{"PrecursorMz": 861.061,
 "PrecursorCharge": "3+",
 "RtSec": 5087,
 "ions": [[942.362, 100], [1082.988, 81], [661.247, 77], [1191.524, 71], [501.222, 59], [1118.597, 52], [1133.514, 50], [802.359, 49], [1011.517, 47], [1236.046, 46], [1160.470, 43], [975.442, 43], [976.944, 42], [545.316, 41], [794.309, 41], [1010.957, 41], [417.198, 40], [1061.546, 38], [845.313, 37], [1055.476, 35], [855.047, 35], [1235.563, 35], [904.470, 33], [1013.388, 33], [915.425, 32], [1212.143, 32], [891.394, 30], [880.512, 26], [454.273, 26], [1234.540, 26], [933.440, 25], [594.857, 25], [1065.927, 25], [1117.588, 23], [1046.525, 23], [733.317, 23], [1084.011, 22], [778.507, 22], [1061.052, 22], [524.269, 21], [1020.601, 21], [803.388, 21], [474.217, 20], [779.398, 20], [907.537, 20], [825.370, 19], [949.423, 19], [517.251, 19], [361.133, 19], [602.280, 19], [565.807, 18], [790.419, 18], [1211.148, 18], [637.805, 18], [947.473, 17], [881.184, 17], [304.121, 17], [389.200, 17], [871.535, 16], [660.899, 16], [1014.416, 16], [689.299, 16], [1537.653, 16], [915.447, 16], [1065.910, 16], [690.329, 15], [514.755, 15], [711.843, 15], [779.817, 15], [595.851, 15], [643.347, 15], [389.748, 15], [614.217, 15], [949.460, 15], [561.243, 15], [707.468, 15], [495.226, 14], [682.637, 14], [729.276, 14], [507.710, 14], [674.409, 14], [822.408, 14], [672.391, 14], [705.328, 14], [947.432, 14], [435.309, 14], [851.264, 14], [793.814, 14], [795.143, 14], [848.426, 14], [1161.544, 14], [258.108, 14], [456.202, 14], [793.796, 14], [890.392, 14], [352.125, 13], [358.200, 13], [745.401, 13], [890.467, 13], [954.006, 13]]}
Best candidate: ISDTGSAGLM(ox)LVE(-h2o)FFAPWC(cam)GHC(cam)K - possible / ISDTGSAGLMLVE(-h2o)FFAPW(ox)C(cam)GHC(cam)K - unlikely / ISDTGSAGLMLVE(-h2o)FFAP(ox)WC(cam)GHC(cam)K - unlikely
Positional isomers that this scan does not fully resolve.
Neutral mass: 2580.161 Da
Peak labels, assuming the first: 361.133 (internal-SDTG), 389.200 (a4), 417.198 (b4), 456.202 (b5-H2O), 474.217 (b5), 501.222 (y4), 561.243 (b6), 661.247 (y5), 689.299 (b8), 855.047 (p-H2O³⁺), 890.392 (y14²⁺), 949.423 (b10), 975.442 (y16²⁺), 1010.957 (y17²⁺), 1082.988 (y19²⁺), 1133.514 (y20²⁺), 1234.540 (y22²⁺)

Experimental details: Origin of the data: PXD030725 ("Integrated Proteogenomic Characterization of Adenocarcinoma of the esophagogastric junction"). Sample: Homo sapiens. The sample: material: esophagogastric junction tissue. The sample was digested using trypsin. Acquisition was done on autoflex.